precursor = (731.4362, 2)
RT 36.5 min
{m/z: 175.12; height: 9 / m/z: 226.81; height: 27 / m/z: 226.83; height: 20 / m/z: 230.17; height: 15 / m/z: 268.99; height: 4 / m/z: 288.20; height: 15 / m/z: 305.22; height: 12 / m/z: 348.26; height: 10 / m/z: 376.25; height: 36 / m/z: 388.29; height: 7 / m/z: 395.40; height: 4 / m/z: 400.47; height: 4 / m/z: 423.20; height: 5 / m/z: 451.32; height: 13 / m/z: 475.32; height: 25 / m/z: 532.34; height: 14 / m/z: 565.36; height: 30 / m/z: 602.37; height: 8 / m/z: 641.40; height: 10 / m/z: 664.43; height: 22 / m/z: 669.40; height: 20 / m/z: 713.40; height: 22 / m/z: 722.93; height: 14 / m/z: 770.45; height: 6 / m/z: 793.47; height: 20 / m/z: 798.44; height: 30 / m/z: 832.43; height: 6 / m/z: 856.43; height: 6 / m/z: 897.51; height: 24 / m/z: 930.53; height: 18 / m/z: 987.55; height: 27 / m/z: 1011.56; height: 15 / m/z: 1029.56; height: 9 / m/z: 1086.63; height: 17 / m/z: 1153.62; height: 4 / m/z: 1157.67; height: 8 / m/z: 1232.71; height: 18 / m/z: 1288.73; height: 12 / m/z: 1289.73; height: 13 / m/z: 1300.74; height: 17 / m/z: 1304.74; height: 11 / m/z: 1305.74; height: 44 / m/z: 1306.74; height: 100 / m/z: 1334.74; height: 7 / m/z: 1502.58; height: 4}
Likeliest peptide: [+304.2071]-AVGHEVNK[+304.2071]
Reliability: 0.99
Mods: a TMTpro tag on the N-terminus and a TMTpro tag on K8
Molecular formula: C52[13C]14H110N14[15N]4O18
Monoisotopic mass: 1460.8597 Da
Error: -1.2 ppm
Matched intensity: 48%
Bonds covered: 7 of 7
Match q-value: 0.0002
Observed mass: 1460.858 Da
Order not shown by the fragments: none
Interpreted peaks: 305.22 (whole tag), 348.26 (a1), 376.25 (b1), 423.20 (internal VGHE), 451.32 (y1), 475.32 (b2), 532.34 (b3), 565.36 (y2), 641.40 (a4), 664.43 (y3), 669.40 (b4), 722.93 (parent-NH3++), 770.45 (a5), 793.47 (y4), 798.44 (b5), 897.51 (b6), 930.53 (y5), 987.55 (y6), 1011.56 (b7), 1086.63 (y7)

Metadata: Protease for the digest: trypsin. The spectra were recorded on Orbitrap Fusion Lumos.